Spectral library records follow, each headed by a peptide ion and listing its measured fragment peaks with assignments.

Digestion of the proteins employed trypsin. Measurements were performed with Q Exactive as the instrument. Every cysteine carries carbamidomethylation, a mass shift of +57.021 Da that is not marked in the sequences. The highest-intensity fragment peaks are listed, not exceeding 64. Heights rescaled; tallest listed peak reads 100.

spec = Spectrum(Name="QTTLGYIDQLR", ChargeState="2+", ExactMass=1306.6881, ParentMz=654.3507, peaks=[(158.09, 3, "y1-NH3"), (175.12, 20, "y1"), (184.11, 14), (185.09, 13), (187.14, 4), (195.08, 3), (202.12, 5, "a2"), (204.13, 9), (212.10, 18, "b2-H2O"), (213.09, 4, "b2-NH3"), (229.09, 4), (230.11, 14, "b2"), (265.14, 13), (278.11, 4), (288.20, 5, "y2"), (295.14, 11), (296.12, 5), (313.15, 13, "b3-H2O"), (314.14, 3, "b3-NH3"), (343.16, 96), (354.21, 3), (398.24, 3), (399.23, 10), (416.26, 33, "y3"), (464.22, 9), (483.26, 4, "b5-H2O"), (484.24, 4, "b5-NH3"), (531.29, 23, "y4"), (644.37, 22, "y5"), (645.35, 20, "precursor-H2O²⁺"), (685.31, 41), (717.29, 4), (718.28, 5), (719.30, 9), (739.40, 3), (743.37, 3), (747.25, 5), (796.49, 3), (807.43, 23, "y6"), (864.45, 100, "y7"), (883.54, 9), (977.54, 22, "y8"), (982.60, 9), (1078.59, 29, "y9"), (1179.63, 4, "y10")])
Estimated confidence: 0.99